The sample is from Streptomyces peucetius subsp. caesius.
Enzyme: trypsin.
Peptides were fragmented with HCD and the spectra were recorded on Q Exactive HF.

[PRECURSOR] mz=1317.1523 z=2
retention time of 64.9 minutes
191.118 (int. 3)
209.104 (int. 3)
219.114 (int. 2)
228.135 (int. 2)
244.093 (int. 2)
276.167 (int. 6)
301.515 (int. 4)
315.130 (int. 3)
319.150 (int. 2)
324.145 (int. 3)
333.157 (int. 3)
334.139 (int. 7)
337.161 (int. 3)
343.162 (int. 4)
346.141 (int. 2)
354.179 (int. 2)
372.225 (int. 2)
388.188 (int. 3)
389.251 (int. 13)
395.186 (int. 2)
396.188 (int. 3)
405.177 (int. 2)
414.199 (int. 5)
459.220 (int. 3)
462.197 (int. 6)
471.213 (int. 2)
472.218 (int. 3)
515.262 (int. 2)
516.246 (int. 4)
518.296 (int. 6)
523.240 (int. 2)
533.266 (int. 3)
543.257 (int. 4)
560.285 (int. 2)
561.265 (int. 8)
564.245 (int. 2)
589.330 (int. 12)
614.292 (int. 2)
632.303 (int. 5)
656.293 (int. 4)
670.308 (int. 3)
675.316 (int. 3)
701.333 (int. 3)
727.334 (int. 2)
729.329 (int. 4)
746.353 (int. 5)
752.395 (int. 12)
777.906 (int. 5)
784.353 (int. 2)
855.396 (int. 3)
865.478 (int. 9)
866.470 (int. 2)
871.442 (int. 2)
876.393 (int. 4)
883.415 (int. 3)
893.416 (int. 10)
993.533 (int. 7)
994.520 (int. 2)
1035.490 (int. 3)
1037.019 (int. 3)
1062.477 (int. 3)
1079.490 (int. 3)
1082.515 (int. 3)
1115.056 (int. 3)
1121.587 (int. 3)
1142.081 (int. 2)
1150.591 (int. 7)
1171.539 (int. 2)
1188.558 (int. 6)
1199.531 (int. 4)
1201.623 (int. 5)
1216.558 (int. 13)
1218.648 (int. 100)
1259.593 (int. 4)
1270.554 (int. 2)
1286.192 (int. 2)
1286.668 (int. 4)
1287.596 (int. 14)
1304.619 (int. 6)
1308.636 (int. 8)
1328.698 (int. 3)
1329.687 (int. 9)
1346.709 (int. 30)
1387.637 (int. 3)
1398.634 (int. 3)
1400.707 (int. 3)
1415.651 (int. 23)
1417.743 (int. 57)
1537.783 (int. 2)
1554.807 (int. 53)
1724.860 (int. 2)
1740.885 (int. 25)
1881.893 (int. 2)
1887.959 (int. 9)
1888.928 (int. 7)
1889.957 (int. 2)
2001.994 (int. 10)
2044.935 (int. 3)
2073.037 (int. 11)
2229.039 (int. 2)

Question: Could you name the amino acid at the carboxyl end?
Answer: The residue is arginine (R).

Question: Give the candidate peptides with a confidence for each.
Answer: AFDAGVANFWHAQPQQLYAELTR
Chance of being right: 99%

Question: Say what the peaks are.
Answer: 191.118 [a2], 209.104 [int HA], 219.114 [b2], 228.135 [int AGV], 244.093 [int DAG], 276.167 [y2], 324.145 [int WH], 333.157 [int ANF], 334.139 [b3], 337.161 [int HAQ], 343.162 [int DAGV], 354.179 [int QPQ], 372.225 [y3-NH3], 389.251 [y3], 405.177 [b4], 462.197 [b5], 471.213 [int FWH], 518.296 [y4], 523.240 [int WHAQ], 543.257 [b6-H2O], 561.265 [b6], 589.330 [y5], 614.292 [b7-H2O], 632.303 [b7], 729.329 [b8-NH3], 746.353 [b8], 752.395 [y6], 777.906 [y13++], 865.478 [y7], 876.393 [b9-NH3], 893.416 [b9], 993.533 [y8], 1037.019 [y17++], 1062.477 [b10-NH3], 1079.490 [b10], 1115.056 [y19++], 1121.587 [y9], 1142.081 [y20-NH3++], 1150.591 [y20++], 1188.558 [a11], 1199.531 [b11-NH3], 1201.623 [y10-NH3], 1216.558 [b11], 1218.648 [y10], 1259.593 [a12], 1270.554 [b12-NH3], 1287.596 [b12], 1308.636 [precursor-NH3++], 1328.698 [y11-H2O], 1329.687 [y11-NH3], 1346.709 [y11], 1398.634 [b13-NH3], 1400.707 [y12-NH3], 1415.651 [b13], 1417.743 [y12], 1537.783 [y13-NH3], 1554.807 [y13], 1740.885 [y14], 1881.893 [b17], 1887.959 [y15], 2001.994 [y16], 2044.935 [b18], 2073.037 [y17]

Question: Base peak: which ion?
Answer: You are looking at y10 at m/z 1218.648, which corresponds to the last 10 residues (PQQLYAELTR), charge 1+.

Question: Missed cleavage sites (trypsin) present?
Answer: Count: 0.

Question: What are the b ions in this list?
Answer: b2, b3, b4, b5, b6, b7, b8, b9, b10, b11, b12, b13, b17 and b18.